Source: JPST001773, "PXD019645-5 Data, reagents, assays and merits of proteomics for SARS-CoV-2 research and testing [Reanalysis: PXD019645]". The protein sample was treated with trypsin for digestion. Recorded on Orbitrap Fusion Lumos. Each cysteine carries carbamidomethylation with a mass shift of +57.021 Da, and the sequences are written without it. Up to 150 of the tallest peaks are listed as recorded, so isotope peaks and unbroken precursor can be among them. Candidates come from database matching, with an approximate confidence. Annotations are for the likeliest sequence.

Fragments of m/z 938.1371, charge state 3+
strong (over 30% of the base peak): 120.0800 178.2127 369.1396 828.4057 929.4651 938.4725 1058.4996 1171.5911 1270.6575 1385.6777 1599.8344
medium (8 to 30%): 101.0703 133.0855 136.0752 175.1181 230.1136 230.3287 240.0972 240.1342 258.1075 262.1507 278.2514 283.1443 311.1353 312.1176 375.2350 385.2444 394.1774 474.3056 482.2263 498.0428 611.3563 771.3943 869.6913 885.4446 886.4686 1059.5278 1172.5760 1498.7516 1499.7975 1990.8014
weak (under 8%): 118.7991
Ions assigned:
  175.1181 y1 +R
  262.1507 y2 +S
  375.2350 y3 +L
  474.3056 y4 +V
  611.3563 y5 +H
  771.3943 y6 +C
  828.4057 y7 +G
  929.4651 y8 +T
  1058.4996 y9 +E
  1171.5911 y10 +L
  1270.6575 y11 +V
  1385.6777 y12 +D
  1498.7516 y13 +L
  1599.8344 y14 +T
  258.1075 b2 +QE
  240.0972 b2-H2O
  311.1353 b3-H2O
  312.1176 b3-NH3
  369.1396 b4-NH3
  482.2263 b5-NH3
  885.4446 b9-H2O
  101.0703 a1
  230.1136 a2
  120.0800 imm F
  136.0752 imm Y
Possible sequences:
1) QEAGLGSLFYFTLDVLETGCHVLSR	99%
Modified residues: only the fixed ones | Theoretical neutral mass: 2811.3902 Da | Mass error: -0.2 ppm | Order not fixed by the main ion series: Q1-E2, A3-F11